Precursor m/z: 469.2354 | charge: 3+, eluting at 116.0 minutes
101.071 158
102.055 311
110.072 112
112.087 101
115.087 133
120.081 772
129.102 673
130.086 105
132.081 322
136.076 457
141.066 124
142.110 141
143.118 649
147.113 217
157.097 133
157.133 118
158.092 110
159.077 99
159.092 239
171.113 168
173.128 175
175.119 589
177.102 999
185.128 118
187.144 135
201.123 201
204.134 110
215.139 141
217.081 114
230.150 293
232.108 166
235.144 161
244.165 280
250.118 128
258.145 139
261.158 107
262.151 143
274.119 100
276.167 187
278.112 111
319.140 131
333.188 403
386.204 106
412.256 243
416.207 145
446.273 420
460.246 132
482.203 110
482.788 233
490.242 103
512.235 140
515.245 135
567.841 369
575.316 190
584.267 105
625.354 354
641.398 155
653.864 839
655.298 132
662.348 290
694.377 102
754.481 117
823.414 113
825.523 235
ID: [Carbamidomethyl]-SLQESAASELASR, 0.70
Measured neutral mass: 1404.684 Da
Peak identities: immonium Q at 101.071, immonium E at 102.055, immonium R-NH3 at 112.087, y1-NH3 at 158.092, y1 at 175.119, a2 at 230.150, b2 at 258.145, y2 at 262.151, y3 at 333.188, b3 at 386.204, y4 at 446.273, b4 at 515.245, y5 at 575.316, b5-H2O at 584.267, b6-H2O at 655.298, y6 at 662.348

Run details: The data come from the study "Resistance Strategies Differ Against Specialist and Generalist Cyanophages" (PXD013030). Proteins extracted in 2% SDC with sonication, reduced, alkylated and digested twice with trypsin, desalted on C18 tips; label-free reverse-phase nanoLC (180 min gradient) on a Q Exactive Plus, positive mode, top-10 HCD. Recorded for this sample: organism: Synechococcus; treatment: cyanophage infection. Proteolysis: trypsin. Fragmented by HCD.